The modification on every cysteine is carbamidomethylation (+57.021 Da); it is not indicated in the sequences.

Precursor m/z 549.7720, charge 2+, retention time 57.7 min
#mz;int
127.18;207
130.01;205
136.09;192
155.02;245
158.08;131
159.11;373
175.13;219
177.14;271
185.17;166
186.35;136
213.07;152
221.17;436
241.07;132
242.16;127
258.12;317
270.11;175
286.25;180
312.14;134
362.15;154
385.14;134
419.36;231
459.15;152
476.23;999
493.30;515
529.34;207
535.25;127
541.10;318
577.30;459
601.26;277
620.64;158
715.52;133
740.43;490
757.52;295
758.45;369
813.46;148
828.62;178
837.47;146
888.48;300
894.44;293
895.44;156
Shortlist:
* GFGPYTPGFR (almost certain)
Modifications: none
Formula: C53H71N13O13
Calculated monoisotopic mass: 1097.5294 Da
Explained intensity: 42%
Bonds covered: 6 of 9
Annotation:
ion	m/z
y4	476.23
y6	740.43
y5	577.30
p-H2O++	541.10
y8	894.44
a2	177.14
y7++	419.36
y1	175.13
Imm-Y	136.09
y8 iso1	895.44
y3-NH3	362.15
y4-NH3	459.15
y7	837.47
y1-NH3	158.08

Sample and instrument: Species sampled: Mycolicibacterium smegmatis. Proteins were digested with trypsin. The spectra were recorded on Orbitrap Fusion. Fragment tolerance: 0.5 m/z.